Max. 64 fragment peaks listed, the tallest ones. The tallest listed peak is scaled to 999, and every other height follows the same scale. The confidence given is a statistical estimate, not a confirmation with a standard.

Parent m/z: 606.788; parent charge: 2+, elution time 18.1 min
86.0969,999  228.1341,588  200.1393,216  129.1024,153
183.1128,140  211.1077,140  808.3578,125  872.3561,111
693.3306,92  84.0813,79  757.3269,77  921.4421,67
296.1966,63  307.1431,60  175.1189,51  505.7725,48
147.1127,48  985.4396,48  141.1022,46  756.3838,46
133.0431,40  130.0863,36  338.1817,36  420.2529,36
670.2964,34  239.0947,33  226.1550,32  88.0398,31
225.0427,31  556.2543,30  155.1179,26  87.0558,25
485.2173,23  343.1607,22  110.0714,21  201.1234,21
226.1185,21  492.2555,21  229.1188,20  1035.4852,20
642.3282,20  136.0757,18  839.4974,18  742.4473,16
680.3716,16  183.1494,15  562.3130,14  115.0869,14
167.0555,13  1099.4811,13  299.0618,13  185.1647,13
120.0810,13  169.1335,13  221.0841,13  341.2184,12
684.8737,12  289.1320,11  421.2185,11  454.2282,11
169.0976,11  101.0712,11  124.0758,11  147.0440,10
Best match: INIDSNAM(ox)YR
Probability: 99%
Could also be: none
Molecular formula: C50H81N15O18S
Theoretical neutral mass: 1211.5605 Da
Explained intensity: 70%
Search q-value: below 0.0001
Protein: Succinate--CoA ligase [ADP-forming] subunit beta (sucC, B6EHV6)
Position in protein: 216-225
Measured neutral mass: 1211.561 Da
Order not shown by the fragments: none
Identified fragments:
| m/z | ion |
|---|---|
| 86.0969 | imm L/I |
| 87.0558 | imm N |
| 88.0398 | imm D |
| 136.0757 | imm Y |
| 175.1189 | y1 |
| 200.1393 | a2 |
| 201.1234 | ID-CO internal |
| 211.1077 | b2-NH3 |
| 228.1341 | b2 |
| 229.1188 | ID internal |
| 338.1817 | y2 |
| 341.2184 | b3 |
| 343.1607 | NID internal |
| 421.2185 | y3-CH4SO |
| 485.2173 | y3 |
| 492.2555 | y4-CH4SO |
| 556.2543 | y4 |
| 670.2964 | y5 |
| 693.3306 | y6-CH4SO |
| 757.3269 | y6 |
| 808.3578 | y7-CH4SO |
| 872.3561 | y7 |
| 921.4421 | y8-CH4SO |
| 985.4396 | y8 |
| 1035.4852 | y9-CH4SO |
| 1099.4811 | y9 |

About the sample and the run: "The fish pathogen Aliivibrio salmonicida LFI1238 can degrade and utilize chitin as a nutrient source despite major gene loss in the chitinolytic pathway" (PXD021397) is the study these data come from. The sample analysed here came from Aliivibrio salmonicida LFI1238. Experimental condition: strain: LFI1238; medium: minimal medium with 1% beta-chitin as sole carbon source; time: mid-exponential phase. Protein digestion was performed with trypsin. The instrument in this experiment was Q Exactive; ions were fragmented by HCD.